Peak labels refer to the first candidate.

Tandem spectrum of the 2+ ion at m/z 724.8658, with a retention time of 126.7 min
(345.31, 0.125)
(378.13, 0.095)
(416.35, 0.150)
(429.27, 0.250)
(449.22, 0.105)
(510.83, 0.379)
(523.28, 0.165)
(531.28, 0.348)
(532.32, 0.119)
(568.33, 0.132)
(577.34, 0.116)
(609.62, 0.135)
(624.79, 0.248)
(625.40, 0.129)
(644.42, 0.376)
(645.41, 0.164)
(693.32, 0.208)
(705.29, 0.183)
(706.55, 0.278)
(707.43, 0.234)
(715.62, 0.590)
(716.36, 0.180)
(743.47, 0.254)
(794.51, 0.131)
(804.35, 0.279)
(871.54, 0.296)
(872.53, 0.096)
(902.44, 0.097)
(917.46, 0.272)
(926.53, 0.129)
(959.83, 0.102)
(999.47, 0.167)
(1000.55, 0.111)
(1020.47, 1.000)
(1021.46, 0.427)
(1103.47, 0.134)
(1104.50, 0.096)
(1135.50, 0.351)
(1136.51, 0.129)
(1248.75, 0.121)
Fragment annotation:
523.28 y4+
693.32 y6+ +GL
794.51 y7+ +T
1020.47 y9+ +PE
510.83 y9++
1135.50 y10+ +D
568.33 y10++
624.79 y11++ +L
429.27 b4+
926.53 b9+
715.62 parent-H2O++
1021.46 y9+ M+1
1136.51 y10+ M+1
Proposed peptide: SLLDPETGLFNDK (95%)
PTMs: none
Formula: C64H101N15O23
Theoretical neutral mass: 1447.7195 Da
Mass error: -1.7 ppm
Bond coverage: 6 of 12

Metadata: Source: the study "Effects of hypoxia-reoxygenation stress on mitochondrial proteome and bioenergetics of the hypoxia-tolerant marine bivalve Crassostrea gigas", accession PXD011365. Sample from Magallana gigas. The sample: material: gill mitochondria; extract: phosphoprotein-enriched mitochondrial proteins. Protein cleavage by trypsin. For these spectra the fragmentation method was CID. Fragment tolerance: 0.5 m/z.